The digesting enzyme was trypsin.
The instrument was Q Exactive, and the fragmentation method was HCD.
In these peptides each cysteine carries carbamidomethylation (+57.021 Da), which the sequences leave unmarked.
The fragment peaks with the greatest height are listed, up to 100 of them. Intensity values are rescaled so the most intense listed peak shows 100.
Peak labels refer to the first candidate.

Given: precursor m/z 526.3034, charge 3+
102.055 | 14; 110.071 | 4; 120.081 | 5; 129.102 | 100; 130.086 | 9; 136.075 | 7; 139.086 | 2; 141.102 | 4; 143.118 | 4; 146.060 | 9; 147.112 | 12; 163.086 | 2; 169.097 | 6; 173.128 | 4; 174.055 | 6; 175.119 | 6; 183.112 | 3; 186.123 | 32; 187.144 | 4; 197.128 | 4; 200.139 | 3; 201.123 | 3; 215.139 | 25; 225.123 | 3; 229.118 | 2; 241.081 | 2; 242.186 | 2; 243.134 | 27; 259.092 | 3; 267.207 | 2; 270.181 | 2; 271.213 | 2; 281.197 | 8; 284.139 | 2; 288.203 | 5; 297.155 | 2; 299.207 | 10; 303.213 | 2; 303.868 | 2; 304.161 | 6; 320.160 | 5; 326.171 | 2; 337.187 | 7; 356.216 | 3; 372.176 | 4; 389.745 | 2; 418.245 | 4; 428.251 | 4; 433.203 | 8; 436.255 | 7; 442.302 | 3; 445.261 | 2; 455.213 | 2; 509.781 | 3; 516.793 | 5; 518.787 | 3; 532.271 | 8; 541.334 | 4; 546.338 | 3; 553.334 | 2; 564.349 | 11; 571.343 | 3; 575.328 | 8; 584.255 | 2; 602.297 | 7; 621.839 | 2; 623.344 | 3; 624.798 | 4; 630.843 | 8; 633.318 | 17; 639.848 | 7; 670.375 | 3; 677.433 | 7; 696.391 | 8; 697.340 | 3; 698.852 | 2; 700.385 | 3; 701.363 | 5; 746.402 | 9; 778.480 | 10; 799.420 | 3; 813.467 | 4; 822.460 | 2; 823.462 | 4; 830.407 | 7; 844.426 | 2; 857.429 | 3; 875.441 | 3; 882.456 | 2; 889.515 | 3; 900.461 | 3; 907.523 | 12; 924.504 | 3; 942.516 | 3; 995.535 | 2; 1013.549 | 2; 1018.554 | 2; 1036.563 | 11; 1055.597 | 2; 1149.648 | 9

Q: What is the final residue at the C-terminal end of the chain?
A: K (lysine).

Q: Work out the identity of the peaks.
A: 147.112 y(1) +K | 337.187 y(2) +W[+3.9949] | 169.097 y(2)^2+ | 436.255 y(3) +V | 564.349 y(4) +K | 677.433 y(5) +I | 778.480 y(6) +T | 389.745 y(6)^2+ | 907.523 y(7) +E | 1036.563 y(8) +E | 518.787 y(8)^2+ | 1149.648 y(9) +L | 575.328 y(9)^2+ | 639.848 y(10)^2+ +E | 696.391 y(11)^2+ +I | 186.123 b(2) +GK | 299.207 b(3) +I | 428.251 b(4) +E | 541.334 b(5) +L | 670.375 b(6) +E | 799.420 b(7) +E | 900.461 b(8) +T | 1013.549 b(9) +I | 129.102 y(1)-H2O | 130.086 y(1)-NH3 | 320.160 y(2)-NH3 | 418.245 y(3)-H2O | 546.338 y(4)-H2O | 889.515 y(7)-H2O | 445.261 y(7)-H2O^2+ | 1018.554 y(8)-H2O | 509.781 y(8)-H2O^2+ | 630.843 y(10)-H2O^2+ | 281.197 b(3)-H2O | 141.102 b(3)-H2O^2+ | 882.456 b(8)-H2O | 995.535 b(9)-H2O | 271.213 a(3) | 356.216 internal-IEL | 372.176 internal-ELE | 442.302 internal-TIKV | 102.055 Imm-E

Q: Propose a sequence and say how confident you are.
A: GKIELEETIKVW[+3.9949]K, probability 0.90

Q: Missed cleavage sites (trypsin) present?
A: 2 left uncut: after K2 and K10.